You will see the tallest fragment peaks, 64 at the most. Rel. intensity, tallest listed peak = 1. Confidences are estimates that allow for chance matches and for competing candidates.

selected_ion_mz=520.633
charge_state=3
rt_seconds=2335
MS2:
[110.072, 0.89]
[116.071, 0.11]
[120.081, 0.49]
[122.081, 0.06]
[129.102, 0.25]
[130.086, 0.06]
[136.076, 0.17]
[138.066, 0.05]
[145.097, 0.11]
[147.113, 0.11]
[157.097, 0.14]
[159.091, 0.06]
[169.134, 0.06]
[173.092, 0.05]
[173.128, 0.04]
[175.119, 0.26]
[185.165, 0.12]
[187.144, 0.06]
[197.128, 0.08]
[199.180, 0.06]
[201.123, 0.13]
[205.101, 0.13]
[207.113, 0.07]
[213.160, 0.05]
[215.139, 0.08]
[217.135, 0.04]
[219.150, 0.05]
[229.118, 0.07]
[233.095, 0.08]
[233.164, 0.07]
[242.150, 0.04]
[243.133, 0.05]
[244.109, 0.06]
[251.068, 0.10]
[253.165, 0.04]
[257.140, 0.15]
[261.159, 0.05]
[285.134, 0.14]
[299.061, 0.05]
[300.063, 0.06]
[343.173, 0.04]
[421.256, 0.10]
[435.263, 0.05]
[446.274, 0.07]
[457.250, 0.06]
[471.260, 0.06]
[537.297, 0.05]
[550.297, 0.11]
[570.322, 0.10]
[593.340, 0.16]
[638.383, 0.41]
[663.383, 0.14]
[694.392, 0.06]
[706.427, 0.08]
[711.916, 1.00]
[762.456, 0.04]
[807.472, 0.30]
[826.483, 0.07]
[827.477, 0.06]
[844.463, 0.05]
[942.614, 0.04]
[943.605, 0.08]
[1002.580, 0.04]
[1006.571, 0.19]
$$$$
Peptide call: HFIRPFVLEVFR
Certainty: 99%
Other candidates: none
PTMs: none
Molecular formula: C77H114N20O15
Calculated monoisotopic mass: 1558.8773 Da
Explained intensity: 58%
Backbone bonds with an ion: 8 of 11
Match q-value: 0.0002
Observed mass: 1558.877 Da
Residues whose order the peaks leave open: I3-R4, P5-F6, V10-F11
Ion assignments: y1 175.119; y3 421.256; y4 550.297; y5 663.383; y6 762.456; y8 1006.571; y10^2 638.383; y11^2 711.916; b2 285.134; b9^2 570.322; b4-17 537.297; a2 257.140; int VL-28 185.165; int EV-28 201.123; int VL 213.160; int LE-28 215.139; int EV 229.118; int FI-28 233.164; int LE 243.133; int FI 261.159; H immonium 110.072; F immonium 120.081

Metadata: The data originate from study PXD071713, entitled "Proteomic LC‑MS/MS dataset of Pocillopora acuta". The sample derives from Pocillopora acuta. The sample: material: whole larvae (pool of 10); time: stage 4 settler. Proteolytic enzyme: trypsin. Instrument: Q Exactive HF; fragmentation: HCD.